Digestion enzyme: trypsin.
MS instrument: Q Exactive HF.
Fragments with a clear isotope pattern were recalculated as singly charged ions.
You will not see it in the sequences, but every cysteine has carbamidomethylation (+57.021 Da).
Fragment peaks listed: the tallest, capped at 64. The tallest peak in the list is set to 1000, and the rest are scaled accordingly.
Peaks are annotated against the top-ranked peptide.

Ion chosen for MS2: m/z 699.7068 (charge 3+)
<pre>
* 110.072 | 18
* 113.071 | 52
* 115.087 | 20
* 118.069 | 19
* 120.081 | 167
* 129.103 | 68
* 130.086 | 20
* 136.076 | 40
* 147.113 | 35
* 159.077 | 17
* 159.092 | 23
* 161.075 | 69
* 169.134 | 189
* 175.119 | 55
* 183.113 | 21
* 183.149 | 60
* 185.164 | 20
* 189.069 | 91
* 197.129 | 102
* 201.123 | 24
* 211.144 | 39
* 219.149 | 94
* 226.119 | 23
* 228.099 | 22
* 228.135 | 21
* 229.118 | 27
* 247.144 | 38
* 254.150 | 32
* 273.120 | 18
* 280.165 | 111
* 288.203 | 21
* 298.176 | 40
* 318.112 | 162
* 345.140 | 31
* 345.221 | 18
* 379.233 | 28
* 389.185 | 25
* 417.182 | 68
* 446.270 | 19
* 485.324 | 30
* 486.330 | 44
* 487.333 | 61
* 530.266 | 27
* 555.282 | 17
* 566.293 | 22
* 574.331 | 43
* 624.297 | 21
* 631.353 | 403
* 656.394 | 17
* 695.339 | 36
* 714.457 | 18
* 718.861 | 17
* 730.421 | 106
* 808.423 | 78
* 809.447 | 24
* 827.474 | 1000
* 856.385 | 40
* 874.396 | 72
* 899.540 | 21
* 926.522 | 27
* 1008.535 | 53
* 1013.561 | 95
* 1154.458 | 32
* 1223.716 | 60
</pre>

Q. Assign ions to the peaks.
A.
- y1, 175.119
- y3, 345.221
- y4, 446.270
- y6, 574.331
- y7, 631.353
- y8, 730.421
- y9, 827.474
- y11, 1013.561
- y13, 1223.716
- b2, 189.069
- b3, 318.112
- b4, 417.182
- b5, 530.266
- b9, 874.396
- b9-18, 856.385
- a2, 161.075
- a4, 389.185
- int TG, 159.077
- int VP-28, 169.134
- int LS-18, 183.113
- int PL-28, 183.149
- int VP, 197.129
- int LS, 201.123
- int PL, 211.144
- int GAP, 226.119
- int EV, 229.118
- int PVG, 254.150
- int PLS-18, 280.165
- int PLS, 298.176
- int DTGA, 345.140

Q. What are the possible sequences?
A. {"GMEVIDTGAPLSVPVGGATLGR": "near certain, 99%"}

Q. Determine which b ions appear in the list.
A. b2, b3, b4, b5 and b9.